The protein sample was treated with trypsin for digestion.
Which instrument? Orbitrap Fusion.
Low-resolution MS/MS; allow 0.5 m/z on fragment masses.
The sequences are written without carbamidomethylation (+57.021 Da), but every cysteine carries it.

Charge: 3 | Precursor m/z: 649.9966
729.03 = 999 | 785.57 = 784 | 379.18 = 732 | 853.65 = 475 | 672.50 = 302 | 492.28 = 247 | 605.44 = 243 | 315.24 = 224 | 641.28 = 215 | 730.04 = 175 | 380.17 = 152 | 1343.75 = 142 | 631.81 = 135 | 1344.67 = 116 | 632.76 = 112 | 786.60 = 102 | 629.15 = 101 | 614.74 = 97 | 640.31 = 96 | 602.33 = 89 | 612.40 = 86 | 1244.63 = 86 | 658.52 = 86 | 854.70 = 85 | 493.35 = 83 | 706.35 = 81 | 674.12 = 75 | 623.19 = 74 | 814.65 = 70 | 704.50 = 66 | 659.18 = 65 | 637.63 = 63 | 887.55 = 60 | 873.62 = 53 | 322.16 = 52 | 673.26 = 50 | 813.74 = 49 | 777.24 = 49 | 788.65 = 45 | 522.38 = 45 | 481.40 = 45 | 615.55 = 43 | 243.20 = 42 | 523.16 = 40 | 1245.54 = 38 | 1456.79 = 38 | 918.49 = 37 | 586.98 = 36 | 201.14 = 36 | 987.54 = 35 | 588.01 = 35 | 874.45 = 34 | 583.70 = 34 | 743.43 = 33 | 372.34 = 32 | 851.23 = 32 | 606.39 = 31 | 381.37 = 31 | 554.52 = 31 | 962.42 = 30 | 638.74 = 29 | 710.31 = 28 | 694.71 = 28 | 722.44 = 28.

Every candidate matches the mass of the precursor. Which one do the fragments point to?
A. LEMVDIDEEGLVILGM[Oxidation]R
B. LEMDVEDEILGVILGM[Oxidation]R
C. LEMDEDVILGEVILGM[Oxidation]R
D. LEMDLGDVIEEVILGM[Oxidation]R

Choose D, LEMDLGDVIEEVILGM[Oxidation]R. b and y ions matched: 12 for A, 15 for B, 11 for C and 18 for D.

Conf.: 99%
Annotation: 243.20 -> b2; 322.16 -> y2; 379.18 -> y3; 380.17 -> y3 M+1; 492.28 -> y4; 493.35 -> y4 M+1; 602.33 -> b5; 605.44 -> y5; 606.39 -> y5 M+1; 641.28 -> b6-H2O; 672.50 -> b12^2; 674.12 -> y12^2; 704.50 -> y6; 729.03 -> b13^2; 785.57 -> b14^2; 853.65 -> y15^2; 887.55 -> b16^2; 962.42 -> y8; 1244.63 -> b11; 1245.54 -> b11 M+1; 1343.75 -> b12; 1344.67 -> b12 M+1; 1456.79 -> b13